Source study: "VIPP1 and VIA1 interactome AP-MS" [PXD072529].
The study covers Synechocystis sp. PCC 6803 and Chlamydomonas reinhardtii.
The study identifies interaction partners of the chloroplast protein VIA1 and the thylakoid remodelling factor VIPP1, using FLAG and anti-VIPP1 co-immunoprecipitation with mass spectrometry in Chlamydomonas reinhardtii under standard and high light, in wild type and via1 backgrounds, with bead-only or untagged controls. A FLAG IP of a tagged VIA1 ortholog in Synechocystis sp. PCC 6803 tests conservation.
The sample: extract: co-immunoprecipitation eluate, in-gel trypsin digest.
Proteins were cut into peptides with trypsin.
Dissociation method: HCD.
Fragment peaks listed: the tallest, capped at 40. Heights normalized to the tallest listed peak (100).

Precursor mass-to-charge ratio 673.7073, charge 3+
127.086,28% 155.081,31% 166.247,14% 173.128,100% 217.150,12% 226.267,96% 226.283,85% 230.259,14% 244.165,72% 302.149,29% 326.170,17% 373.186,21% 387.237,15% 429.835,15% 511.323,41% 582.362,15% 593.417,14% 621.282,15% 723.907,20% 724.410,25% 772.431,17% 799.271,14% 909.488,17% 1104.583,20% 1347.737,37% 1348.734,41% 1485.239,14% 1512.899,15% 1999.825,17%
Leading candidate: SIGPFAVPEVIHW(kyn)APGLPK
Probability correct: 0.40
Other contenders: none of these [0.60]
Observed mass: 2018.100 Da
Annotation:
a2	173.128
y2	244.165
y12 13C	1348.734
y5	511.323
y12	1347.737
int GPF	302.149
y13++ 13C	724.410
int GPFA	373.186
y13++	723.907
int VPE	326.170
y7	772.431
y8	909.488
y6	582.362